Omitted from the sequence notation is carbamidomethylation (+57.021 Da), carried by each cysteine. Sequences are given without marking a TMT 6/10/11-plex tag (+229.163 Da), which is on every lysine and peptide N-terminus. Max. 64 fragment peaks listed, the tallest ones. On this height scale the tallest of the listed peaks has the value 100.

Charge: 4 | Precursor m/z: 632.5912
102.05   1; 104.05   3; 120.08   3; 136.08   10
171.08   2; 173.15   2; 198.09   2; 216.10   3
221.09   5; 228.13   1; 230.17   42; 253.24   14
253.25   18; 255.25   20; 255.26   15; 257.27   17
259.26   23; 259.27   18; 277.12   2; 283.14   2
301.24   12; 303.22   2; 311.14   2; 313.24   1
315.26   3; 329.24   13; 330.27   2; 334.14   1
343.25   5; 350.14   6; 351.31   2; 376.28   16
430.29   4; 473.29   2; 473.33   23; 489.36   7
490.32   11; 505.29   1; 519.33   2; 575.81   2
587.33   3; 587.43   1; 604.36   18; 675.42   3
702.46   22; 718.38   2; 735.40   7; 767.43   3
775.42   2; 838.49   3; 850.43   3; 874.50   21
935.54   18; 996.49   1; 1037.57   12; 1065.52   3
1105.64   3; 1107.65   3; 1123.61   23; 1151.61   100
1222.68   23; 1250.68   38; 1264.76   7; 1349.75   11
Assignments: 104.05 -> M immonium; 136.08 -> Y immonium; 198.09 -> internal NT-H2O; 216.10 -> internal NT; 228.13 -> internal IN; 230.17 -> whole tag; 376.28 -> y1; 473.29 -> y2-NH3; 490.32 -> y2; 587.33 -> y3-NH3; 587.43 -> b1; 604.36 -> y3; 702.46 -> b2; 718.38 -> y4-NH3; 735.40 -> y4; 850.43 -> y5; 874.50 -> b4; 1037.57 -> b5; 1065.52 -> y7; 1123.61 -> a6; 1151.61 -> b6; 1222.68 -> a7; 1250.68 -> b7; 1349.75 -> b8
Ranked matches:
#1 KN(+0.98)GDYNVVINTDMNNK, confident, 98%
Modified residues: deamidation on N2 | Formula: C100[13C]12H182N25[15N]3O35S | Theoretical neutral mass: 2526.3357 Da | Share of listed intensity explained: 58% | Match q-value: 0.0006 | From protein: Vitellogenin domain-containing protein (MGAL_10B076141, A0A8B6HLJ4) | Species: Mytilus galloprovincialis | Residues the ladder does not order: G3-D4, N10-T11

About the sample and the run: Sample from Mytilus galloprovincialis. Sample conditions: material: oocytes; multiplexed conditions: seawater control, DMSO 1.5 M, ethylene glycol 1.5 M, each cryoprotectant with flash freezing or monitored slow freezing; fraction: 4. The digest was prepared with trypsin. The instrument used was LTQ Orbitrap Elite.